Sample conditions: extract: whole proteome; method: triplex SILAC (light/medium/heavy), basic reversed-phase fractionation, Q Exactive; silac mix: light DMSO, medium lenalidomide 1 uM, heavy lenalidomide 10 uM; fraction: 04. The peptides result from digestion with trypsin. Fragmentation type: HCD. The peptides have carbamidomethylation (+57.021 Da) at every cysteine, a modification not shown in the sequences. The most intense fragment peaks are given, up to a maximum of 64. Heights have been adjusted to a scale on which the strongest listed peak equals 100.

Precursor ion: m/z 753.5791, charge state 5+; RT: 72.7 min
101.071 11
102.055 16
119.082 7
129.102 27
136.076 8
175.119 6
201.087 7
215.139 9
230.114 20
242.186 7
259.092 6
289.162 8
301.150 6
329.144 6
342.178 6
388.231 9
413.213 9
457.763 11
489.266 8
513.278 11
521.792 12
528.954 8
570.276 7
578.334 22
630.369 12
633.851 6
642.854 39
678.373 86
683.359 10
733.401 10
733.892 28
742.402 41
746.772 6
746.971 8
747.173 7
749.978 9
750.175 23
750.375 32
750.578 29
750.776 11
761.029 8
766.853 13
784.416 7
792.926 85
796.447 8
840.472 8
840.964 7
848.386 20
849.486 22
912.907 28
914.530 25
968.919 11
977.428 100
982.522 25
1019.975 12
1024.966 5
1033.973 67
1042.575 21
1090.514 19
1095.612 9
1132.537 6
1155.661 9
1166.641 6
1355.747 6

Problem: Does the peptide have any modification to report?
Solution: No modifications to list.

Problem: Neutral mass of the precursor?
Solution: By the relation M = (m/z − 1.00728) × 5, M is 3762.859 Da.

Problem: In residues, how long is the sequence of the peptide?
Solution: The peptide has 32 residues.

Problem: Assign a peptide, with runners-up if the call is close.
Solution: LKNSCISEEERDAYEELLTQAEIQGNINKVNR - 99%

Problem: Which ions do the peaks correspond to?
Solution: {"Q immonium": 101.071, "E immonium": 102.055, "Y immonium": 136.076, "y1": 175.119, "AE internal": 201.087, "LT internal": 215.139, "TQ internal": 230.114, "b2": 242.186, "EE internal": 259.092, "y2": 289.162, "TQA internal": 301.150, "QAE internal": 329.144, "NIN internal": 342.178, "y3": 388.231, "IQGN internal": 413.213, "y8²⁺": 457.763, "y9-NH3²⁺": 513.278, "y9²⁺": 521.792, "y14³⁺": 528.954, "y10²⁺": 578.334, "y5": 630.369, "y11-H2O²⁺": 633.851, "y11²⁺": 642.854, "y12²⁺": 678.373, "y13-H2O²⁺": 733.401, "y13-NH3²⁺": 733.892, "y13²⁺": 742.402, "prec-H2O⁵⁺": 749.978, "prec-NH3⁵⁺": 750.175, "prec-NH3⁵⁺ 13C": 750.375, "prec-NH3⁵⁺ 13C2": 750.578, "prec-NH3⁵⁺ 13C3": 750.776, "b19³⁺": 761.029, "b13²⁺": 766.853, "y14-NH3²⁺": 784.416, "y14²⁺": 792.926, "y7-NH3": 840.472, "y15-NH3²⁺": 840.964, "b14²⁺": 848.386, "b15²⁺": 912.907, "b16-NH3²⁺": 968.919, "b16²⁺": 977.428, "b17-H2O²⁺": 1024.966, "b17²⁺": 1033.973, "y9": 1042.575, "b18²⁺": 1090.514, "y10": 1155.661, "y12": 1355.747}

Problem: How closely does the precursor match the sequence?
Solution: Theoretical m/z = 753.5769, thus error = +2.9 ppm.

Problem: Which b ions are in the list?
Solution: b2, b13, b14, b15, b16, b17, b18 and b19.

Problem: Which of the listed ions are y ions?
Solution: y1, y2, y3, y5, y8, y9, y10, y11, y12, y13 and y14.

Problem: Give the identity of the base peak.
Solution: You are looking at b16²⁺ at m/z 977.428, which corresponds to the first 16 residues (LKNSCISEEERDAYEE), charge 2+.